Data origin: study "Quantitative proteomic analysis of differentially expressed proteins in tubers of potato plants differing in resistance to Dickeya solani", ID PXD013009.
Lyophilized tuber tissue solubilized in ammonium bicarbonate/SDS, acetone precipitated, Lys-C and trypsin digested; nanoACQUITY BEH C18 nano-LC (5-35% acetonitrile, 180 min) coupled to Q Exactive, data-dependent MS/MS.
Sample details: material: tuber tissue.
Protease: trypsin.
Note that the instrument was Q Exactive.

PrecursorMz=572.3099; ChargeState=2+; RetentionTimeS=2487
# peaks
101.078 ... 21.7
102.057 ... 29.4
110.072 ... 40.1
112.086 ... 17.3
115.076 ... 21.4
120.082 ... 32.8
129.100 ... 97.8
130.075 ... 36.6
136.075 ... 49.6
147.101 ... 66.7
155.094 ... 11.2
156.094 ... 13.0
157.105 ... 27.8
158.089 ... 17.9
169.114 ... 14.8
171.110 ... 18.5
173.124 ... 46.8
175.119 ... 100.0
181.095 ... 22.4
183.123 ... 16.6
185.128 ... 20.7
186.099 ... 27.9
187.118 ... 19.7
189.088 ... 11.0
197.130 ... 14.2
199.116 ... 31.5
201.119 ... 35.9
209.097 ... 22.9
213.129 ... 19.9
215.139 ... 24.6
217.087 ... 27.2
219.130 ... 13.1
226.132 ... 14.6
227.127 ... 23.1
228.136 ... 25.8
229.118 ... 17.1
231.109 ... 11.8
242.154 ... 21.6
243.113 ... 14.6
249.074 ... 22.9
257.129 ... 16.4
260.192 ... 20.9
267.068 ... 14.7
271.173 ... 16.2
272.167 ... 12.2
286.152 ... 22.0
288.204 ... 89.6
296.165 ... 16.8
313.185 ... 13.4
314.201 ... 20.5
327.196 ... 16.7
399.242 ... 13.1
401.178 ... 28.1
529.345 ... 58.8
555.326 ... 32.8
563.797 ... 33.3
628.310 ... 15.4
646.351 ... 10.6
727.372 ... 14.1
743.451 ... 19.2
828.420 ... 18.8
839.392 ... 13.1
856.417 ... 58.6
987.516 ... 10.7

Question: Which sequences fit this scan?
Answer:
* REDNLVEIR: 99%

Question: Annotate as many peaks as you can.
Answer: 175.119: y1, 288.204: y2, 856.417: b7, 563.797: prec-NH3^2+, 102.057: immonium E, 401.178: b3, 286.152: b2, 743.451: y6, 828.420: a7, 112.086: immonium R-NH3, 271.173: y2-NH3, 628.310: b5, 727.372: b6, 399.242: y3-H2O, 839.392: b7-NH3, 987.516: y8

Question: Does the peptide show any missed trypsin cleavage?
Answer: No cut occurred after R1, so the count is 1.